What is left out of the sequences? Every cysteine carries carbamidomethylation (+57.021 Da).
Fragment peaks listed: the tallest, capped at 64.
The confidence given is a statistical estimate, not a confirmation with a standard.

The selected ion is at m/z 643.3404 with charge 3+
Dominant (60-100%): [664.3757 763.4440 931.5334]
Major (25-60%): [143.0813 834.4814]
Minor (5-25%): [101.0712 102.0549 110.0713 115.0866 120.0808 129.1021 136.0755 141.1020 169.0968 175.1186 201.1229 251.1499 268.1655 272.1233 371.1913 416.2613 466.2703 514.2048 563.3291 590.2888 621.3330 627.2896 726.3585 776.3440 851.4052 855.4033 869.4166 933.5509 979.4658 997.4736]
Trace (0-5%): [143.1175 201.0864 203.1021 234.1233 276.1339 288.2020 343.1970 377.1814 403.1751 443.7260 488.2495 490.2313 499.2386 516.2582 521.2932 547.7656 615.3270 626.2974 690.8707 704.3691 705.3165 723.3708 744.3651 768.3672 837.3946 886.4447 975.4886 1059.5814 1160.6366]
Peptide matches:
* AAEVLHM[+15.9949]TQPAVTFQIR	99%
Modified residues: oxidation on M7
Cleavages seen: 14 of 16
Fragment matches: immonium Q 101.07, immonium E 102.05, immonium H 110.07, a2 115.09, immonium F 120.08, internal PA-CO 141.10, b2 143.08, internal PA 169.10, y1 175.12, internal AE 201.09, internal VT 201.12, internal LH 251.15, internal PAV 268.17, b3 272.12, internal FQ 276.13, y2 288.20, a4 343.20, b4 371.19, internal TFQ 377.18, y3 416.26, y8(2+) 466.27, b9-H2O(2+) 490.23, b9(2+) 499.24, internal HM[+15.9949]TQ 514.20, y9-H2O(2+) 521.29, b10(2+) 547.77, y4 563.33, b6 621.33, y5 664.38, b7-CH4SO 704.37, y6 763.44, b7 768.37, y7 834.48, b8-H2O 851.41, b8 869.42, y8 931.53, b9-H2O 979.47, b9 997.47, y10 1160.64

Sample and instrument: Sample details: organism: microbial mat metagenome (Epsilon- and Gammaproteobacteria); material: filamentous microbial biofilm; setting: shallow-water marine gas vent, about 3 m depth; extract: total protein, Laemmli buffer and urea, in-gel trypsin digest; method: label-free nanoLC-MS/MS, C18, Q Exactive HF, data-dependent acquisition. Protein cleavage by trypsin.